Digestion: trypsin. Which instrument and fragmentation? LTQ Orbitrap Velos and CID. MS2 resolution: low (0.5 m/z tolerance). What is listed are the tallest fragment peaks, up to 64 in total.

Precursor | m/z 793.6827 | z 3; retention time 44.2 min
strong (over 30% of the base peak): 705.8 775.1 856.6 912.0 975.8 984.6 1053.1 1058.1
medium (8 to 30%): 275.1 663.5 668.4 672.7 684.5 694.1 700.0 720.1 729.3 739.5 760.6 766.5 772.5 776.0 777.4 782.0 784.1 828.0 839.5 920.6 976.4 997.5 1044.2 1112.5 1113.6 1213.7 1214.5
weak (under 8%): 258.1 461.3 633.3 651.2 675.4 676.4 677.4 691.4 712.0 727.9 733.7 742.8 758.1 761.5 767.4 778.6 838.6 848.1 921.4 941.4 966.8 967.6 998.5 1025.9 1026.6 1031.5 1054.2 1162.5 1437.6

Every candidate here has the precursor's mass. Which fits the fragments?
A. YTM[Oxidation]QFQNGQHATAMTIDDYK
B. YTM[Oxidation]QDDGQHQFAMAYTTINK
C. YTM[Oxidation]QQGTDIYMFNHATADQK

YTM[Oxidation]QQGTDIYMFNHATADQK, labeled C.

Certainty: 99%
Explained peaks: 258.1 y2-NH3, 275.1 y2, 461.3 y4, 633.3 y6, 663.5 y11^2+, 668.4 b5, 705.8 y18^3+, 720.1 y12^2+, 739.5 b12-H2O^2+ or y19^3+, 777.4 y13^2+, 828.0 y14^2+, 856.6 y15^2+, 920.6 y16^2+, 941.4 b8, 984.6 y17^2+, 1031.5 y9, 1044.2 b18-H2O^2+, 1053.1 b18^2+, 1058.1 y18^2+, 1162.5 y10